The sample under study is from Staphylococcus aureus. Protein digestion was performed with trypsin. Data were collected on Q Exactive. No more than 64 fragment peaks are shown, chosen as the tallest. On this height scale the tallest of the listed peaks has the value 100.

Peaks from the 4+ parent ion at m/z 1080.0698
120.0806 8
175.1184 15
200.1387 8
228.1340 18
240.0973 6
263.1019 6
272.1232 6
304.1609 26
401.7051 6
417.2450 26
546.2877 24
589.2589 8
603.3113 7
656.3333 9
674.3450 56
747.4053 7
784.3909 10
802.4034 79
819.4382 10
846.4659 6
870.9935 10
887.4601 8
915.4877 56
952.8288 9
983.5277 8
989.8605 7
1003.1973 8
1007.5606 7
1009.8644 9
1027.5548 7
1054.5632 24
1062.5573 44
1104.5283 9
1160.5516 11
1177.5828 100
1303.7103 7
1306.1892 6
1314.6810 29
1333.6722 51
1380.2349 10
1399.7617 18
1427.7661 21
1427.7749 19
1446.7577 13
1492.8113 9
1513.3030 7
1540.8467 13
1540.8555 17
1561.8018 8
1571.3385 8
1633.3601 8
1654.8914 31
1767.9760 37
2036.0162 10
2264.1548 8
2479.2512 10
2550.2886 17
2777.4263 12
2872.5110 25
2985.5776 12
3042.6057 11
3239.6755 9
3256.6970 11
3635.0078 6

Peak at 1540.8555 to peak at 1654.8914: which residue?
The observed gap, 114.0359, agrees with the residue mass of asparagine (N), 114.0429.

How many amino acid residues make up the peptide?
Peptide length = 38 residues.

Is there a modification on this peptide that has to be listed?
No, none to report.

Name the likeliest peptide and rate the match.
YGLSNIVVHAPYIINIANTTKPETFNLGVDFLQQEIER
Probability correct: 99%
Lower-ranked matches: -

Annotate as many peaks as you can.
| m/z | ion |
|---|---|
| 120.0806 | F immonium |
| 175.1184 | y1 |
| 200.1387 | internal-NI-CO |
| 228.1340 | internal-NI |
| 263.1019 | internal-DF |
| 272.1232 | internal-GVD |
| 304.1609 | y2 |
| 401.7051 | y6^2+ |
| 417.2450 | y3 |
| 546.2877 | y4 |
| 589.2589 | internal-PETFN |
| 656.3333 | y5-H2O |
| 674.3450 | y5 |
| 747.4053 | b7 |
| 784.3909 | y6-H2O |
| 802.4034 | y6 |
| 819.4382 | b15-NH3^2+ |
| 846.4659 | b8 |
| 915.4877 | y7 |
| 983.5277 | b9 |
| 1027.5548 | b19^2+ |
| 1054.5632 | b10 |
| 1062.5573 | y8 |
| 1160.5516 | y9-NH3 |
| 1177.5828 | y9 |
| 1314.6810 | b12 |
| 1333.6722 | y11 |
| 1399.7617 | a13 |
| 1427.7661 | b13 |
| 1446.7577 | y12 |
| 1540.8555 | b14 |
| 1654.8914 | b15 |
| 1767.9760 | b16 |
| 2264.1548 | y19 |
| 2479.2512 | y21 |
| 2550.2886 | y22 |
| 2777.4263 | y24 |
| 2985.5776 | y26-H2O |

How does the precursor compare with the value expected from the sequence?
The expected m/z is 1080.0693, making the error +0.5 ppm.

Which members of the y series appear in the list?
y1, y2, y3, y4, y5, y6, y7, y8, y9, y11, y12, y19, y21, y22 and y24.